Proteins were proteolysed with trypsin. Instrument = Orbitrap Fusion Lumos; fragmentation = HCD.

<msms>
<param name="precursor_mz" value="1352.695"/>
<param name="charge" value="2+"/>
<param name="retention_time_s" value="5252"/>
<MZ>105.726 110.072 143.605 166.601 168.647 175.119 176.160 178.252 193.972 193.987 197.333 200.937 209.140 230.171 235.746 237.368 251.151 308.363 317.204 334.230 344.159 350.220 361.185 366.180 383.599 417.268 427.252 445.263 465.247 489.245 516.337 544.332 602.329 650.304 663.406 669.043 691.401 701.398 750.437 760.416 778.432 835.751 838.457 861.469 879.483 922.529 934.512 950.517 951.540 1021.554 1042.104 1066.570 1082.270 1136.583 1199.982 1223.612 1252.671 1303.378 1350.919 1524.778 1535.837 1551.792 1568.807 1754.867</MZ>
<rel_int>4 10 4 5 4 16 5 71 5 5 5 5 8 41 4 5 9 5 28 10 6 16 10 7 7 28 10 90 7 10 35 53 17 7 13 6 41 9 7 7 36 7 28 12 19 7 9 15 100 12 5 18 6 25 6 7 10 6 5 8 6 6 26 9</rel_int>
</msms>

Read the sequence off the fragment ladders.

A precursor at m/z 1352.695 with charge 2+ means a neutral mass of 2703.375 Da.

y series, reading in from the C-terminus, initial value water plus a proton (19.018):
y1 175.119: +156.101 = R
y? 361.185: +186.066 = perhaps W, or A + D, or E + G (order unknown)
y? 489.245: +128.060 = Q
y? 602.329: +113.084 = L/I
y? 701.398: +99.069 = V
y? 838.457: +137.059 = H
y? 951.540: +113.083 = L/I
y? 1066.570: +115.030 = D
y? 1252.671: +186.101 = perhaps S + V (order unknown)
y? 1568.807: +316.136 = perhaps C(+57.02) + R (order unknown)
y? 1754.867: +186.060 = perhaps W, or A + D, or E + G (order unknown)
Whole peptide (MH+) minus the last y ion: 949.52 = residues left unassigned

b ladder, read from the N-terminal end, beginning with a proton (1.007):
b1 317.204: +316.197 = S with the terminal +229.16
b2 445.263: +128.059 = Q
b3 544.332: +99.069 = V
b4 691.401: +147.069 = F
b5 778.432: +87.031 = S
b6 879.483: +101.051 = T
b7 950.517: +71.034 = A
b8 1021.554: +71.037 = A
b9 1136.583: +115.029 = D
b10 1223.612: +87.029 = S

Across the two ladders, b 1223.612 to the complement of y 1252.671: 229.11 = perhaps Q + T (order unknown)

These steps get as far as [TMT6plex]-SQVFSTAADS[gap 229.11][gap 186.101]DLHVLQ[gap 186.066]R, leaving the gaps open. Each L may be isoleucine.

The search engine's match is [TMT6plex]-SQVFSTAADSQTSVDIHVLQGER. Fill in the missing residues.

Gap 229.11 -> QT (229.106)
Gap 186.101 -> SV (186.100)
Gap 186.066 -> GE (186.064)
The peptide's calculated mass is 2703.367 Da.

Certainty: 0.99
Matched peaks:
imm. H 110.072
y1 175.119
whole tag 230.171
int. IH 251.151
b1 317.204
y3-NH3 344.159
int. IHV 350.220
y3 361.185
int. DIH 366.180
a2 417.268
b2-H2O 427.252
b2 445.263
int. VDIH 465.247
y4 489.245
a3 516.337
b3 544.332
y5 602.329
a4 663.406
b4 691.401
y6 701.398
a5 750.437
b5-H2O 760.416
b5 778.432
y7 838.457
b6-H2O 861.469
b6 879.483
a7 922.529
y8-NH3 934.512
b7 950.517
y8 951.540
b8 1021.554
y9 1066.570
b9 1136.583
b10 1223.612
y11 1252.671
y14-NH3 1551.792
y14 1568.807
y16 1754.867